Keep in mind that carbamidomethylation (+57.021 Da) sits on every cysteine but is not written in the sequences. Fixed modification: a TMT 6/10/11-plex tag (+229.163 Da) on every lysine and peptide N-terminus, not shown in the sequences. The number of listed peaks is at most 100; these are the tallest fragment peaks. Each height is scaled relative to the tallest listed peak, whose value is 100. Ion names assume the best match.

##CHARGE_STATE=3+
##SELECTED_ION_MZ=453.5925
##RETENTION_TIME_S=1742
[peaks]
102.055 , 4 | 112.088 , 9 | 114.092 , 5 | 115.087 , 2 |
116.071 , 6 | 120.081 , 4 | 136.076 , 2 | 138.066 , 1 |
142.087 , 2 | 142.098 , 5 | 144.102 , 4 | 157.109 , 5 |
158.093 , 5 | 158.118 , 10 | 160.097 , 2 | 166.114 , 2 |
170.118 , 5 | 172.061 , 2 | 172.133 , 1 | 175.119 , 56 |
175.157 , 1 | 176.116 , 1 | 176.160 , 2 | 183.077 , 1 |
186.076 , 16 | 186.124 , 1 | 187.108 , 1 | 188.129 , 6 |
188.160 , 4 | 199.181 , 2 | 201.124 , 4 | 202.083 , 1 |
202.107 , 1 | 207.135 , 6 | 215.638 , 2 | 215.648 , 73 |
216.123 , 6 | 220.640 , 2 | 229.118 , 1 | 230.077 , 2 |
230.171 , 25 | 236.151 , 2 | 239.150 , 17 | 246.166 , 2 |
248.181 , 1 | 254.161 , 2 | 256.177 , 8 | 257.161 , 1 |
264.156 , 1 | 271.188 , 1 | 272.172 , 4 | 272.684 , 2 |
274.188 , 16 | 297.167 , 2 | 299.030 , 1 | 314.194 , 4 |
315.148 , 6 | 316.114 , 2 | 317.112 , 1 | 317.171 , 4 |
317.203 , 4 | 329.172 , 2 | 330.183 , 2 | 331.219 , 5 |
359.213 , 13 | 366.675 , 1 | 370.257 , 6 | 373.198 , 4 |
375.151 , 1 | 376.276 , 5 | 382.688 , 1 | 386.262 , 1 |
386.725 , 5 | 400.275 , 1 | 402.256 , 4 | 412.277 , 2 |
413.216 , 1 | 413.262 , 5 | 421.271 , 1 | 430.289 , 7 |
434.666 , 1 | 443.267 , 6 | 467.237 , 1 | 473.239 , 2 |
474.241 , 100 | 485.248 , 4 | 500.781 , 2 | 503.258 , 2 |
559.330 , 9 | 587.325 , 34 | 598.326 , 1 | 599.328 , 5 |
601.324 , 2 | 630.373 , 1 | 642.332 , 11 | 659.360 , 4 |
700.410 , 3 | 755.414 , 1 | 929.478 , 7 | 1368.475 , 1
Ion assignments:
| m/z | ion |
|---|---|
| 175.12 | y1 +R |
| 331.22 | y2 +R |
| 166.11 | y2++ |
| 430.29 | y3 +V |
| 215.65 | y3++ |
| 659.36 | y6 +GGD |
| 330.18 | y6++ |
| 386.73 | y7++ +L |
| 443.27 | y8++ +I |
| 500.78 | y9++ +D |
| 359.21 | b1 +E |
| 474.24 | b2 +D |
| 587.33 | b3 +I |
| 700.41 | b4 +L |
| 929.48 | b7 +GGD |
| 157.11 | y1-H2O |
| 158.09 | y1-NH3 |
| 314.19 | y2-NH3 |
| 412.28 | y3-H2O |
| 413.26 | y3-NH3 |
| 207.14 | y3-NH3++ |
| 264.16 | y4-H2O++ |
| 642.33 | y6-NH3 |
| 755.41 | y7-NH3 |
| 559.33 | a3 |
| 201.12 | int DI-CO |
| 229.12 | int DI |
| 230.08 | int GGD |
| 256.18 | int VR |
| 102.06 | imm E |
| 112.09 | imm R-NH3 |
| 230.17 | intact tag |
Sequence: EDILGGDVRR [0.99]
Intensity explained: 66%; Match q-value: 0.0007; Protein match: Xin actin-binding repeat-containing protein 2 (Xirp2, Q4U4S6); Residues whose order the peaks leave open: G5-D7

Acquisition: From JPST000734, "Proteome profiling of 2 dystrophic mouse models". The sample analysed here came from Mus musculus. The sample: strain: C57BL/6 background; material: tibialis anterior muscle; health: mixed: healthy and Duchenne muscular dystrophy models; time: 80 weeks of age; multiplexed genotypes: wild type, mdx, mdx52 (3 mice each); fraction: IEF fraction 41. Proteolysis was carried out with trypsin. MS instrument: Q Exactive | fragmentation: HCD.